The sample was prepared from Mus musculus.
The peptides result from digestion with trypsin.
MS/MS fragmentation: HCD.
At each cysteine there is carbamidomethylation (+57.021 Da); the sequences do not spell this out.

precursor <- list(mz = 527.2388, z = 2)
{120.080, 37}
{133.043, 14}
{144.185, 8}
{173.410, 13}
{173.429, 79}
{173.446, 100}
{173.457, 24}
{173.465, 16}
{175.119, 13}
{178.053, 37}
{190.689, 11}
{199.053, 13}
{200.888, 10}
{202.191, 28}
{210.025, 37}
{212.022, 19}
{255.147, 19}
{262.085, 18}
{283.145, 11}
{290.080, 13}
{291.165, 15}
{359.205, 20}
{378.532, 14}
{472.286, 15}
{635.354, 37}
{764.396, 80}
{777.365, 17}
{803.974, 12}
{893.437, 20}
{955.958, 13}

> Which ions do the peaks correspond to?
175.119: y1; 359.205: y3; 472.286: y4; 635.354: y5; 764.396: y6; 893.437: y7; 290.080: b2; 255.147: y2-NH3; 133.043: a1; 262.085: a2

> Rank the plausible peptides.
* CEEYLSPR [0.99]

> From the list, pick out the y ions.
y1, y3, y4, y5, y6 and y7.

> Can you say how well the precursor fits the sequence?
Theory gives m/z 527.2371; the error is then +3.2 ppm.